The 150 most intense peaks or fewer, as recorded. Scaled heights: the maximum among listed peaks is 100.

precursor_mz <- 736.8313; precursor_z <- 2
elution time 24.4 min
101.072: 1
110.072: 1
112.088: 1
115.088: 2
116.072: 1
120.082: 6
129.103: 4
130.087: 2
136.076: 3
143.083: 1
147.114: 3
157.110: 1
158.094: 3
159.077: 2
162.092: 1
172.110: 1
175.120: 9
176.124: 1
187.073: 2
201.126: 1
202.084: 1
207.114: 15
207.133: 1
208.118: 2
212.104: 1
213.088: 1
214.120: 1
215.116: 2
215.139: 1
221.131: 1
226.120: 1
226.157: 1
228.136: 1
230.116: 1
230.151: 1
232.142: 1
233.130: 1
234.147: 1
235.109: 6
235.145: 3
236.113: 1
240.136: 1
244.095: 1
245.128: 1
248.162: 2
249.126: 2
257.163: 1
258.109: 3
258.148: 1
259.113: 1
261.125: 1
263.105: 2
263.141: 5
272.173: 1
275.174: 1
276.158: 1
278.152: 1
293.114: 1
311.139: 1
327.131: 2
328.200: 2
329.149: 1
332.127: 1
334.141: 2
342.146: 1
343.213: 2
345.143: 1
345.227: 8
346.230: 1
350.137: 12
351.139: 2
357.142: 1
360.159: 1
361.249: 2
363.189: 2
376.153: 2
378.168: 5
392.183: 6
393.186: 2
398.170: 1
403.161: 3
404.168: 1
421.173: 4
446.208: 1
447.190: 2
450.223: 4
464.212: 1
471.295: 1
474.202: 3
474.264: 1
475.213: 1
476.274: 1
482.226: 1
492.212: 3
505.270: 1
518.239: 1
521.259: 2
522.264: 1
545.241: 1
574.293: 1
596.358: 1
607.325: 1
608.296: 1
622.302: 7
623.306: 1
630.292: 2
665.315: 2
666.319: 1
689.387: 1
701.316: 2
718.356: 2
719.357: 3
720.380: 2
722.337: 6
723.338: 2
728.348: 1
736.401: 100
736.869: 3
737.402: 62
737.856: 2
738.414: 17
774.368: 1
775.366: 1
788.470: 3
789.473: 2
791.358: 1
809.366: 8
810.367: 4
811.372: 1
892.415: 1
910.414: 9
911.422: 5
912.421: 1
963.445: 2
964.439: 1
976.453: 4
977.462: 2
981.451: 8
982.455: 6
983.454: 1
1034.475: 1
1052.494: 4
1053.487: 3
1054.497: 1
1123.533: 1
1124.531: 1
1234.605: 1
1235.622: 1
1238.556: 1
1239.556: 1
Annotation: 115.088 [internal-AA-CO] | 120.082 [F immonium] | 129.103 [y1-H2O] | 130.087 [y1-NH3] | 143.083 [internal-AA] | 147.114 [y1] | 159.077 [internal-SA] | 187.073 [internal-DA] | 202.084 [internal-SGG] | 207.114 [a2] | 208.118 [a2 M+1] | 214.120 [internal-AAA] | 235.109 [b2] | 236.113 [b2 M+1] | 258.109 [internal-DAA] | 258.148 [y2-H2O] | 259.113 [internal-DAA M+1] | 263.105 [internal-FD] | 276.158 [y2] | 329.149 [internal-DAAA] | 332.127 [b3-H2O] | 334.141 [internal-FDA] | 350.137 [b3] | 351.139 [b3 M+1] | 363.189 [y3] | 403.161 [b4-H2O] | 404.168 [b4-H2O M+1] | 421.173 [b4] | 450.223 [y4] | 474.202 [b5-H2O] | 482.226 [y11-H2O++] | 492.212 [b5] | 518.239 [y12-NH3++] | 521.259 [y5] | 522.264 [y5 M+1] | 545.241 [b6-H2O] | 608.296 [y6] | 665.315 [y7] | 666.319 [y7 M+1] | 722.337 [y8] | 723.338 [y8 M+1] | 791.358 [y9-H2O] | 809.366 [y9] | 810.367 [y9 M+1] | 811.372 [y9 M+2] | 892.415 [y10-H2O] | 910.414 [y10] | 911.422 [y10 M+1] | 912.421 [y10 M+2] | 963.445 [y11-H2O] | 981.451 [y11] | 982.455 [y11 M+1] | 983.454 [y11 M+2] | 1034.475 [y12-H2O] | 1052.494 [y12] | 1123.533 [y13] | 1124.531 [y13 M+1] | 1238.556 [y14] | 1239.556 [y14 M+1]
Candidates, best first: {"SFDAAATSGGSASSEK": "99%"}
Mods: none
Elemental formula: C59H93N17O27
Precursor error: +3.6 ppm
Explained intensity: 35%
Source protein: Electron transfer flavoprotein subunit alpha, mitochondrial (ETFA, P13804)
Position in protein: 172-187
Order not fixed by the main ion series: S1-F2

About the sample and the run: Species of origin: Homo sapiens. Conditions of this sample: method: Q Exactive, LC-MS/MS. The data were collected using HCD fragmentation.